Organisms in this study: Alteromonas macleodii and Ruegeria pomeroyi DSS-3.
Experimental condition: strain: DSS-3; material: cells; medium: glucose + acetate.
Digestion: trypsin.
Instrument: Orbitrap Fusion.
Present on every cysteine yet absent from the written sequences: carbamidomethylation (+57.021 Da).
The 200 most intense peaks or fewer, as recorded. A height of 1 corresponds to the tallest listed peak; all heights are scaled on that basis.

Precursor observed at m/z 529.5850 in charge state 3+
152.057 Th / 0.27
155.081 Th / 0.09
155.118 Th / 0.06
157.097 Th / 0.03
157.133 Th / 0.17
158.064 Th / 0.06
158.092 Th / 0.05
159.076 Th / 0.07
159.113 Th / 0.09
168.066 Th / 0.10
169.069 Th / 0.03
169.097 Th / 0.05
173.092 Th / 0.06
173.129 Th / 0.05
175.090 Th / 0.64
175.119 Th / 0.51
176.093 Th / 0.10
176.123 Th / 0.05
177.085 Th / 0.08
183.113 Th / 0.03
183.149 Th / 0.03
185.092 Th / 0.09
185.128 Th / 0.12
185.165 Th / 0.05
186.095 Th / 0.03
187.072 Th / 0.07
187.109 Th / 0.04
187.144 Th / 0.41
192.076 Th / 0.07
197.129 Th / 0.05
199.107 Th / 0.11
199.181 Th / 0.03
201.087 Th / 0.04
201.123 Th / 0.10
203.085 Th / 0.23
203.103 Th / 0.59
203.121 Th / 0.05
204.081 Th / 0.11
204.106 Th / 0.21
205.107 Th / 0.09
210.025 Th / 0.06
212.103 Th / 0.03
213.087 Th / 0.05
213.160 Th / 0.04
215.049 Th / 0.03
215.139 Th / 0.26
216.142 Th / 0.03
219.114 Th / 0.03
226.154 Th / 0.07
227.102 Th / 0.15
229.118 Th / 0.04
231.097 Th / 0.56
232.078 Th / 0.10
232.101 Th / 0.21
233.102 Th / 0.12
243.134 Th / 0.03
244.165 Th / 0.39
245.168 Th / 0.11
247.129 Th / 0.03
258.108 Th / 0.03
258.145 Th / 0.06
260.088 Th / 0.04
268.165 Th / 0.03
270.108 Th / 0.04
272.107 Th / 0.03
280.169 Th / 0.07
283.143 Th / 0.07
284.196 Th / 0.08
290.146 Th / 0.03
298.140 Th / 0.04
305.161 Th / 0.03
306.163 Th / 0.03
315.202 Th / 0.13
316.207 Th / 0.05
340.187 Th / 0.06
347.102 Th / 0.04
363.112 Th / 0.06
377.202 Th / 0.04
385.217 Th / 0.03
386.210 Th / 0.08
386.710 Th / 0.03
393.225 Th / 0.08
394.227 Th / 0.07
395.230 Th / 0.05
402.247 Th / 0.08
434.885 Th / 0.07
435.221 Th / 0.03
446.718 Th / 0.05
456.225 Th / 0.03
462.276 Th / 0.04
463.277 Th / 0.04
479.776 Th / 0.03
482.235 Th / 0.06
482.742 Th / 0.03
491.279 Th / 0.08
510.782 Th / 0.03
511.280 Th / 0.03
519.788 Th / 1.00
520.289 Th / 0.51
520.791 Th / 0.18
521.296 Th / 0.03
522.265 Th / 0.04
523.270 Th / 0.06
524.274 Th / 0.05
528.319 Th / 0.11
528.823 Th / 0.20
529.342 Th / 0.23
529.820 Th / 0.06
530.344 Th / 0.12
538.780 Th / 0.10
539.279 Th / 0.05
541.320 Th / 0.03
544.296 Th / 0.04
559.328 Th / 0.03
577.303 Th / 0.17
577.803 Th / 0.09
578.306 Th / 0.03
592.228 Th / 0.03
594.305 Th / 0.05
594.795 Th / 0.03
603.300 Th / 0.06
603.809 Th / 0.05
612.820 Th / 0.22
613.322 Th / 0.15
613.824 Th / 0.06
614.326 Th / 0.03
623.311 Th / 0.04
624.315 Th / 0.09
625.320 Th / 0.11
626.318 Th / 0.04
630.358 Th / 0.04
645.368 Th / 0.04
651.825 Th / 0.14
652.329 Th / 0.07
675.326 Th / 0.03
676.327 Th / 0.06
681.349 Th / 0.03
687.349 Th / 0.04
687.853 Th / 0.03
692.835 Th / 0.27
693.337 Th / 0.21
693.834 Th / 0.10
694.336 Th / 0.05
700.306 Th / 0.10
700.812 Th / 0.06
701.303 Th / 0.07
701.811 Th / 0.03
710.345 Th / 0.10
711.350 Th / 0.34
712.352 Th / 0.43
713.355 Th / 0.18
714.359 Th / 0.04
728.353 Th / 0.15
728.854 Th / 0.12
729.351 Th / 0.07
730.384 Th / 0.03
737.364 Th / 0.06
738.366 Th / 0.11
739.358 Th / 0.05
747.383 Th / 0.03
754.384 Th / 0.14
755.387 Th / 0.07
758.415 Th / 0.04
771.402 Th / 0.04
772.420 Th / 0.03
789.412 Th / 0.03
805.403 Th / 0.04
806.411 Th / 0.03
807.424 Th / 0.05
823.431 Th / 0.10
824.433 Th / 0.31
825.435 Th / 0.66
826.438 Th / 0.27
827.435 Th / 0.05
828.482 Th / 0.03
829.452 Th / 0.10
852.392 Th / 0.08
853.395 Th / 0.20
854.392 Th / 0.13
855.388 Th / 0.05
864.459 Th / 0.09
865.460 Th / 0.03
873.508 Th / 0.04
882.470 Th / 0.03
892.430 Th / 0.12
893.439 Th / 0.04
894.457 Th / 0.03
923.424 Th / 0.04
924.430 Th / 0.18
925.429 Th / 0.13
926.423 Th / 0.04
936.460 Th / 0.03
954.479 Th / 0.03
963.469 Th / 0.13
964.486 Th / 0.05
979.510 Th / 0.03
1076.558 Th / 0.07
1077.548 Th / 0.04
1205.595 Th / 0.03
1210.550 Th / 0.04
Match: MACADGPLPDRLDR (secure)
Mods: only the fixed ones
Theoretical neutral mass: 1585.7341 Da
Precursor mass error: -0.6 ppm
Explained intensity: 29%
Organism: Ruegeria pomeroyi
Order not fixed by the main ion series: P7-L8, P9-D10, R11-L12
Fragment annotation: y1-NH3 at 158.092, a2 at 175.090, y1 at 175.119, a2 iso1 at 176.093, y1 iso1 at 176.123, b2 at 203.085, int(GPL) at 268.165, int(DGP) at 270.108, y4^2 at 280.169, y2 at 290.146, int(CAD) at 347.102, b3 at 363.112, y6-H2O^2 at 377.202, y3-H2O at 385.217, y6^2 at 386.210, y6^2 iso1 at 386.710, y8^2 at 491.279, y9-H2O^2 at 510.782, y9-NH3^2 at 511.280, y9^2 at 519.788, y9^2 iso1 at 520.289, y9^2 iso2 at 520.791, y9^2 iso3 at 521.296, y4-H2O at 541.320, y4 at 559.328, y10^2 at 577.303, y10^2 iso1 at 577.803, y10^2 iso2 at 578.306, y11-H2O^2 at 603.809, y11^2 at 612.820, y11^2 iso1 at 613.322, y11^2 iso2 at 613.824, y11^2 iso3 at 614.326, y12^2 at 692.835, y12^2 iso1 at 693.337, y12^2 iso2 at 693.834, y12^2 iso3 at 694.336, y13^2 at 728.353, y13^2 iso1 at 728.854, y13^2 iso2 at 729.351, y6-NH3 at 754.384, y6-NH3 iso1 at 755.387